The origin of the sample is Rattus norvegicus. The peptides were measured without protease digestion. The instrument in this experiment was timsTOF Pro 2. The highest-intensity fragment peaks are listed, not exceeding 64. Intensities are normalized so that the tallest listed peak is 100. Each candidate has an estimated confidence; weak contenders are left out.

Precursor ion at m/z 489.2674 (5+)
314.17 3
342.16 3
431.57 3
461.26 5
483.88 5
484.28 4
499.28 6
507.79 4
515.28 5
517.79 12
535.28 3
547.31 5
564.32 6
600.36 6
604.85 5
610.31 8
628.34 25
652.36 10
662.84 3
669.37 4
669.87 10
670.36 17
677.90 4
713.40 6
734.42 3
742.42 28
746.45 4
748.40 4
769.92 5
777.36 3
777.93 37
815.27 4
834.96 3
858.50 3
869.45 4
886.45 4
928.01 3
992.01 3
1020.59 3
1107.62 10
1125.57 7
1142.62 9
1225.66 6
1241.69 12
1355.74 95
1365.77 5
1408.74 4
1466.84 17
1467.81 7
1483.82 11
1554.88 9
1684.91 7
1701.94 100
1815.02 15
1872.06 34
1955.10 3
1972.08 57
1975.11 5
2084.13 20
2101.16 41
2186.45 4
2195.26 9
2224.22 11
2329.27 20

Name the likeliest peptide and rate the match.
[Acetyl]-ADIKTGIFAKNVQKRLNRAQE
Probability: 99%

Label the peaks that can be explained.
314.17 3 a3
342.16 3 b3
431.57 3 ?
461.26 5 ?
483.88 5 ?
484.28 4 ?
499.28 6 y8-NH3^2
507.79 4 y8^2
515.28 5 ?
517.79 12 ?
535.28 3 b10-H2O^2
547.31 5 ?
564.32 6 ?
600.36 6 ?
604.85 5 ?
610.31 8 b6-H2O
628.34 25 b6
652.36 10 ?
662.84 3 ?
669.37 4 y11-H2O^2
669.87 10 y11-NH3^2
670.36 17 ?
677.90 4 ?
713.40 6 ?
734.42 3 ?
742.42 28 y12^2
746.45 4 ?
748.40 4 ?
769.92 5 b14-H2O^2
777.36 3 ?
777.93 37 y13^2
815.27 4 ?
834.96 3 ?
858.50 3 ?
869.45 4 y7-NH3
886.45 4 y7
928.01 3 y16-NH3^2
992.01 3 ?
1020.59 3 ?
1107.62 10 y19^2
1125.57 7 y9-NH3
1142.62 9 y9
1225.66 6 ?
1241.69 12 y10
1355.74 95 y11
1365.77 5 ?
1408.74 4 ?
1466.84 17 y12-NH3
1467.81 7 ?
1483.82 11 y12
1554.88 9 y13
1684.91 7 y14-NH3
1701.94 100 y14
1815.02 15 y15
1872.06 34 y16
1955.10 3 y17-H2O
1972.08 57 ?
1975.11 5 ?
2084.13 20 y18-NH3
2101.16 41 y18
2186.45 4 ?
2195.26 9 ?
2224.22 11 ?
2329.27 20 y20

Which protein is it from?
Amphiphysin (Amph, O08838), residues 2 to 22; number of other genes with the same peptide: 1.

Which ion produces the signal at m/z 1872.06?
The identity of the m/z 1872.06 peak is y16: the last 16 residues (GIFAKNVQKRLNRAQE), charge 1+.

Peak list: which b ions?
b3 and b6.

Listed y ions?
y7, y8, y9, y10, y11, y12, y13, y14, y15, y16, y18, y19 and y20.